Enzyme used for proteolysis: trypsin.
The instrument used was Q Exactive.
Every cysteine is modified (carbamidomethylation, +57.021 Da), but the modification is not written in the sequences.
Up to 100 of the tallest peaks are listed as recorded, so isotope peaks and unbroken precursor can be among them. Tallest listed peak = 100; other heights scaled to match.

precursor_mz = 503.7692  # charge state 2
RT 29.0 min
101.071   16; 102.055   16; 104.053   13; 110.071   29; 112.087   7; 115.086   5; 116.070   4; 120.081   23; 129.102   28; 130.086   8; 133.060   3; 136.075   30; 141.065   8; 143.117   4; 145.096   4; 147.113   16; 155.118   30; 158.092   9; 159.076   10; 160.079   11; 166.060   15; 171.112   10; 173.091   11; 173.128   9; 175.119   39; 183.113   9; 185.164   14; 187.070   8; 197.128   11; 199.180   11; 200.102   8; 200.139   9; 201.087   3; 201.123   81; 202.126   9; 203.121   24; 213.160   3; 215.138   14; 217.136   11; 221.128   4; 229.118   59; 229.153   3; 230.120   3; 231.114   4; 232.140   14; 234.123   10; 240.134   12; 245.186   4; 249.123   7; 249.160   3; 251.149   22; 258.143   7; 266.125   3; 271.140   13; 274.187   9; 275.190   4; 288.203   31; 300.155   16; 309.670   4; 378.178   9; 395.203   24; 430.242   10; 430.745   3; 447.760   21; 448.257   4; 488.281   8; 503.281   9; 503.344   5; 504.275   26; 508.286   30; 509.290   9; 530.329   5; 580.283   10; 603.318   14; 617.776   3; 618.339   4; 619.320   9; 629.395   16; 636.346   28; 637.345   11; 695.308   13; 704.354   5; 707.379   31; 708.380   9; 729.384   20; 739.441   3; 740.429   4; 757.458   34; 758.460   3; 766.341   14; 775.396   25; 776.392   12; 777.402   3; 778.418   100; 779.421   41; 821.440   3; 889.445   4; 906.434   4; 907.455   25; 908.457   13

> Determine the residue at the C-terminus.
Arginine, symbol R.

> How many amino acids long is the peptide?
9 residues in total.

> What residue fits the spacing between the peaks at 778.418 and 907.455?
The gap amounts to 129.037; the matching residue is glutamate (E) at residue mass 129.043.

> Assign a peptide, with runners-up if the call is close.
#1 VEAAQIYGR (confidence 0.99)

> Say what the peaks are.
* 101.071 = imm Q
* 102.055 = imm E
* 112.087 = imm R-NH3
* 136.075 = imm Y
* 158.092 = y1-NH3
* 173.091 = EA-CO internal
* 175.119 = y1
* 200.102 = AQ internal
* 201.087 = EA internal
* 201.123 = a2
* 202.126 = a2 iso1
* 229.118 = b2
* 230.120 = b2 iso1
* 232.140 = y2
* 271.140 = AAQ internal
* 300.155 = b3
* 378.178 = y3-NH3
* 395.203 = y3
* 508.286 = y4
* 509.290 = y4 iso1
* 619.320 = y5-NH3
* 636.346 = y5
* 637.345 = y5 iso1
* 707.379 = y6
* 708.380 = y6 iso1
* 775.396 = b7
* 776.392 = b7 iso1
* 777.402 = b7 iso2
* 778.418 = y7
* 779.421 = y7 iso1
* 889.445 = y8-H2O
* 907.455 = y8
* 908.457 = y8 iso1

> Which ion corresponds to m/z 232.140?
m/z 232.140 represents y2, namely the last 2 residues (GR), charge 1+.

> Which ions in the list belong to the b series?
b2, b3 and b7.

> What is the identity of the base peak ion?
The ion y7 gives the peak at m/z 778.418; it corresponds to the last 7 residues (AAQIYGR), charge 1+.